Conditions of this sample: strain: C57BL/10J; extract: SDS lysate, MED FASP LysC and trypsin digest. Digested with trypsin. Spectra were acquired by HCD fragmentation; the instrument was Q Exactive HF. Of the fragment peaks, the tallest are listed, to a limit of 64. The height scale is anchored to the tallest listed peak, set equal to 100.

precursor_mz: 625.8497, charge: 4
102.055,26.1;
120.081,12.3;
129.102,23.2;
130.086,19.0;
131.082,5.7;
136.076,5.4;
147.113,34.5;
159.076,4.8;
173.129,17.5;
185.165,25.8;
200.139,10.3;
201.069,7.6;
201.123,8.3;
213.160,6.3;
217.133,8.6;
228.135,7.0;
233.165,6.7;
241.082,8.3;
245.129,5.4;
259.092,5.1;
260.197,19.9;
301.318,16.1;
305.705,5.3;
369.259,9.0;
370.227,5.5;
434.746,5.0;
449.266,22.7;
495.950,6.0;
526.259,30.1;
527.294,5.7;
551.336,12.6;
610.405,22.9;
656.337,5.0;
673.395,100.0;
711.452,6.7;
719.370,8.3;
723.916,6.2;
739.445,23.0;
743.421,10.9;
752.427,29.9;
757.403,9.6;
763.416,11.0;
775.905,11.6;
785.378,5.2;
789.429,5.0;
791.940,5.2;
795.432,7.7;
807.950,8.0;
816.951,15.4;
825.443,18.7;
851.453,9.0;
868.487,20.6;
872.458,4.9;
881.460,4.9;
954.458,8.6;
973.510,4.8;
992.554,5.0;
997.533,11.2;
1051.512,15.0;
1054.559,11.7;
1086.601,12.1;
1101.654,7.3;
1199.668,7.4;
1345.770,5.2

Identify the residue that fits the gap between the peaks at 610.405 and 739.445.
The gap equals 129.040 and corresponds to glutamate (E), which has a residue mass of 129.043.

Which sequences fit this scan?
VIRLQEEEGTPFTAIREASLLK - 0.99

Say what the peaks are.
102.055	immonium E
120.081	immonium F
129.102	y1-H2O
130.086	y1-NH3
131.082	int. GT-CO
147.113	y1
159.076	int. GT
173.129	int. SL-CO
185.165	a2
201.123	int. SL
213.160	b2
217.133	int. PF-CO
233.165	b4-NH3++
241.082	int. EE-H2O
245.129	int. PF
259.092	int. EE
260.197	y2
305.705	b5++
369.259	b3
370.227	b6++
434.746	b7++
449.266	y12+++
527.294	int. RLQE
551.336	y10++
610.405	b5
673.395	y12++
711.452	a6
723.916	y13++
739.445	b6
743.421	y14-H2O++
752.427	y14++
763.416	y20+++
807.950	y15-H2O++
816.951	y15++
851.453	b7-NH3
868.487	b7
872.458	y16-H2O++
997.533	b8
1054.559	b9
1101.654	y10
1345.770	y12

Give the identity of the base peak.
The peak at m/z 673.395 is the ion y12++, which here means the last 12 residues (PFTAIREASLLK), charge 2+.

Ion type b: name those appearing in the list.
b2, b3, b5, b6, b7, b8 and b9.

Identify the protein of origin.
Cyclin-dependent kinase 14 (Cdk14, O35495), residues 165 to 186.

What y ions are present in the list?
y1, y2, y10, y12, y13, y14, y15 and y20.